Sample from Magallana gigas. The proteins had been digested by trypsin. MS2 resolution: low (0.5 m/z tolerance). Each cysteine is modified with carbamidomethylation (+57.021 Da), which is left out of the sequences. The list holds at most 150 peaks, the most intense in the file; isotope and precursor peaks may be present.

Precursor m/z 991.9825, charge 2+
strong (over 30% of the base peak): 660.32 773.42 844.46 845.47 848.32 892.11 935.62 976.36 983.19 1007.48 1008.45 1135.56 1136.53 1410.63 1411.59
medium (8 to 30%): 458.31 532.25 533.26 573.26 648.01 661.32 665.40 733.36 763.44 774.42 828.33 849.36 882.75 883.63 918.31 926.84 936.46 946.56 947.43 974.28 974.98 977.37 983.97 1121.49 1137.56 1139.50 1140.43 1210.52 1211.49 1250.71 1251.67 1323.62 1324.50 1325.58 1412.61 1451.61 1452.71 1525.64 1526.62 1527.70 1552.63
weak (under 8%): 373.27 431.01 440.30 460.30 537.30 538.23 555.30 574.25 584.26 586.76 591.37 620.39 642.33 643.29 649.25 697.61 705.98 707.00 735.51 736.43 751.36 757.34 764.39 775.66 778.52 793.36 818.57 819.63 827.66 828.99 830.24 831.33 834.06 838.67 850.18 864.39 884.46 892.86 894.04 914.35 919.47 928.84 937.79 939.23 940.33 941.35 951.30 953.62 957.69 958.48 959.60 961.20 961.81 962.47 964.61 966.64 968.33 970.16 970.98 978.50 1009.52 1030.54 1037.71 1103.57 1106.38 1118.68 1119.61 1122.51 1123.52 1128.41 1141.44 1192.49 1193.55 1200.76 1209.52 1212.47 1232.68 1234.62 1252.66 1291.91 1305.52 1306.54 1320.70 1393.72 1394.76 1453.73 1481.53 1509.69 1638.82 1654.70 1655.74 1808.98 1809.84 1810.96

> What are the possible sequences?
ISKEDCDKYALQTQQR
Est. probability: 99%

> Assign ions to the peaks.
b(4)-H2O 440.30
b(4) 458.31
y(4) 532.25
b(5)-H2O 555.30
b(5) 573.26
b(5) 13C 574.25
y(5)-H2O 642.33
y(5)-NH3 643.29
y(5) 660.32
y(5) 13C 661.32
b(6) 733.36
y(12) 2+ 763.44
y(6) 773.42
y(6) 13C 774.42
y(13) 2+ 828.33
b(7)-H2O 830.24
y(7) 844.46
y(7) 13C 845.47
b(7) 848.32
b(7) 13C 849.36
y(14) 2+ 892.11
y(15) 2+ 935.62
b(8)-H2O 958.48
b(8) 976.36
b(8) 13C 977.37
precursor-H2O 2+ 983.19
y(8) 1007.48
y(8) 13C 1008.45
b(9)-H2O 1121.49
y(9) 1135.56
y(9) 13C 1136.53
b(9) 1139.50
b(9) 13C 1140.43
b(10)-H2O 1192.49
b(10)-NH3 1193.55
b(10) 1210.52
b(10) 13C 1211.49
y(10)-H2O 1232.68
y(10) 1250.71
y(10) 13C 1251.67
b(11)-H2O 1305.52
b(11)-NH3 1306.54
b(11) 1323.62
y(11) 1410.63
y(11) 13C 1411.59
b(12) 1451.61
b(12) 13C 1452.71
y(12) 1525.64
y(12) 13C 1526.62
b(13) 1552.63
y(13) 1654.70
y(13) 13C 1655.74

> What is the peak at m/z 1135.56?
That peak, m/z 1135.56, is y(9): the last 9 residues (KYALQTQQR), charge 1+.

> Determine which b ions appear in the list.
b4, b5, b6, b7, b8, b9, b10, b11, b12 and b13.

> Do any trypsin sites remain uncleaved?
2, namely after K3 and K8.

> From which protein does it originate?
3-ketoacyl-CoA thiolase, mitochondrial (CGI_10002160, K1PF60), residues 182 to 197; it is shared, with other genes numbering 3.